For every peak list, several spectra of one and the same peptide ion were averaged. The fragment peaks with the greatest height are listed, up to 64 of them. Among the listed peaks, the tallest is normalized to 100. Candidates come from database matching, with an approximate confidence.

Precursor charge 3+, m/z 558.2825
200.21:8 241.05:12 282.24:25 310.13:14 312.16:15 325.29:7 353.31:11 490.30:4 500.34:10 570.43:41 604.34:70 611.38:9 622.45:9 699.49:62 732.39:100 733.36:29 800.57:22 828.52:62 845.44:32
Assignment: HDGFFQLEEAAPLAK
Confidence: probable
Chemical formula: C77H113N19O23; Calculated monoisotopic mass: 1671.8257 Da
Fragment assignments: y2-H2O at 200.21, a3 at 282.24, b3 at 310.13, y6 at 570.43, b5 at 604.34, y7 at 699.49, b6 at 732.39, b6 13C at 733.36, y8 at 828.52, b7 at 845.44

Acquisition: The sample material stems from Zea mays. Fragment ions were generated by HCD. Low-resolution MS/MS; allow 0.5 m/z on fragment masses.